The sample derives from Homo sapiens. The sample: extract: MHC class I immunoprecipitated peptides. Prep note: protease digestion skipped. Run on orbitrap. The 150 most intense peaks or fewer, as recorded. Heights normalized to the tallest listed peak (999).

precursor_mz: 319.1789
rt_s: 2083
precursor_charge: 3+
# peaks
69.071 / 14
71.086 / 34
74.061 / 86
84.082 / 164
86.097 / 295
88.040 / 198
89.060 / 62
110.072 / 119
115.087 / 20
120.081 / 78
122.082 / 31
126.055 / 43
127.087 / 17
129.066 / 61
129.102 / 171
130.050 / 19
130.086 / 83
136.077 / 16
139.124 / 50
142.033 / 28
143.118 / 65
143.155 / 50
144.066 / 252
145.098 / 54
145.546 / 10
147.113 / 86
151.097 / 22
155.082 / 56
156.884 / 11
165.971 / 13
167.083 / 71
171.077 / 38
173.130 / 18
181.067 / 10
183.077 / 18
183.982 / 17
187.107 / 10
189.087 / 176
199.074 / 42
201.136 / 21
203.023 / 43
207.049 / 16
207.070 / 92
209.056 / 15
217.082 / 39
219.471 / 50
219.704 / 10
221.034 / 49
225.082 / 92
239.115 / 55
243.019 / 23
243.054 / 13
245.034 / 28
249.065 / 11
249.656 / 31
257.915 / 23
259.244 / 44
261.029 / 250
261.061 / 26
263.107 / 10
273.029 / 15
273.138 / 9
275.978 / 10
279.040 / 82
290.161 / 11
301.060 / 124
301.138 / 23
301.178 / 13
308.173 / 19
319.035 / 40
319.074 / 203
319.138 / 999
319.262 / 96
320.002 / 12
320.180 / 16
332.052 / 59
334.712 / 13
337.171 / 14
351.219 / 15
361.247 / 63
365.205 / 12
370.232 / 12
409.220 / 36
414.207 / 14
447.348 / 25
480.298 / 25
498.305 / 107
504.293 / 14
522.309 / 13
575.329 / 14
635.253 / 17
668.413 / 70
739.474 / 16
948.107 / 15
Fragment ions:
| m/z | ion |
|---|---|
| 147.113 | y(1) +K |
| 74.061 | y(1)(2+) |
| 361.247 | y(3) +TL |
| 498.305 | y(4) +H |
| 249.656 | y(4)(2+) |
| 668.413 | y(6) +GI |
| 334.712 | y(6)(2+) |
| 370.232 | y(7)(2+) +A |
| 217.082 | b(2) +DT |
| 129.102 | y(1)-18 |
| 130.086 | y(1)-17 |
| 480.298 | y(4)-18 |
| 199.074 | b(2)-18 |
| 88.040 | a(1) |
| 189.087 | a(2) |
| 308.173 | int. GIH |
| 409.220 | int. GIHT |
| 84.082 | Imm-K-17 |
| 86.097 | Imm-L/I |
| 110.072 | Imm-H |
Best hit: DTAGIHTLK
Match confidence: 0.99
Mods: none
Calculated mass: 954.5134 Da
Precursor error: +1.5 ppm
Cleavages seen: 5 of 8
From protein: Sulfate transporter (SLC26A2, P50443)
Protein's organism: Homo sapiens
Order not fixed by the main ion series: D1-T2, G4-I5, T7-L8